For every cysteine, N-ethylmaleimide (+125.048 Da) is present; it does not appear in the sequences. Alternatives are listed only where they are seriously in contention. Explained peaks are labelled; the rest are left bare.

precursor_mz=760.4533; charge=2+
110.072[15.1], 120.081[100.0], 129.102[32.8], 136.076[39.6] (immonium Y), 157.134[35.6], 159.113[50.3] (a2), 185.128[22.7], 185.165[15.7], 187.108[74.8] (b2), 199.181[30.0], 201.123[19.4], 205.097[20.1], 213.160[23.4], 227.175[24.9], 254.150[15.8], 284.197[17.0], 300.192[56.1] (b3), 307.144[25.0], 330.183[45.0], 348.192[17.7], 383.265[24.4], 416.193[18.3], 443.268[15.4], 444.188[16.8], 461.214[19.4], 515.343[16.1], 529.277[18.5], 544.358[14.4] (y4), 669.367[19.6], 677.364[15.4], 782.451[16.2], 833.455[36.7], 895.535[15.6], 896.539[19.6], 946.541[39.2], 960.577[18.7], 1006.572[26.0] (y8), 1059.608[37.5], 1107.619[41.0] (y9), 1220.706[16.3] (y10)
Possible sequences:
1. SVLLTGYLEYLIK[Label:13C(6)15N(2)]: 60%
2. another sequence or form: 40%

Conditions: The proteins had been digested by trypsin. Acquisition details: instrument Q Exactive HF, fragmentation HCD.